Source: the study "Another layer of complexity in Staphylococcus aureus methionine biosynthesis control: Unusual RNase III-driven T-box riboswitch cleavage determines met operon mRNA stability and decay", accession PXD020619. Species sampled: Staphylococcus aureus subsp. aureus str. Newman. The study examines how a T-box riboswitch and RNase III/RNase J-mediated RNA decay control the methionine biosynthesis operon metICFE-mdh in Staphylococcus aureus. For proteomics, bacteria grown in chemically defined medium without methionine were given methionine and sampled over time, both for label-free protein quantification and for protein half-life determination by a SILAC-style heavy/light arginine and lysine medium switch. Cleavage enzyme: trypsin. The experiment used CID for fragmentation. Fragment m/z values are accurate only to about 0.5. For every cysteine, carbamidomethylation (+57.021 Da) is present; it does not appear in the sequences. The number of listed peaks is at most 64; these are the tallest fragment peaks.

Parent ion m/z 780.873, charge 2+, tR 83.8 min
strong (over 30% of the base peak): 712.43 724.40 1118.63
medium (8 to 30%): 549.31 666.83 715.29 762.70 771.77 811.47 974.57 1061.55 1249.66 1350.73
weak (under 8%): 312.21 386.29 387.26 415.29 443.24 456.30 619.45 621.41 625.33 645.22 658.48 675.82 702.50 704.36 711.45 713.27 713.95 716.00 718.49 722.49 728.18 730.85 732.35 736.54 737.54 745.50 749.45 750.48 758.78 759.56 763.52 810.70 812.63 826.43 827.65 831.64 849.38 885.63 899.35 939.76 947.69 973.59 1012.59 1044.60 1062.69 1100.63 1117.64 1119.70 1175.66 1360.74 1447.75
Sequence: IPTMGSYVYYSNR[+10.0083] (confidence 99%)
Modifications: a heavy SILAC label on R13
Chemical formula: C64[13C]6H103N13[15N]4O21S
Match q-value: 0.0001
Precursor neutral mass: 1559.731 Da
Fragment ions: 312.21 b(3), 386.29 y(3), 387.26 y(3)+i, 415.29 a(4), 443.24 b(4), 549.31 y(4), 625.33 y(10)²⁺, 666.83 y(11)-H2O²⁺, 712.43 y(5), 713.27 y(5)+i, 715.29 y(12)-H2O²⁺, 722.49 a(7), 724.40 y(12)²⁺, 732.35 b(7)-H2O, 750.48 b(7), 771.77 prec-H2O²⁺, 811.47 y(6), 812.63 y(6)+i, 831.64 b(8)-H2O, 849.38 b(8), 974.57 y(7), 1012.59 b(9), 1044.60 y(8)-NH3, 1061.55 y(8), 1062.69 y(8)+i, 1100.63 y(9)-H2O, 1118.63 y(9), 1119.70 y(9)+i, 1175.66 b(10), 1249.66 y(10), 1350.73 y(11), 1447.75 y(12)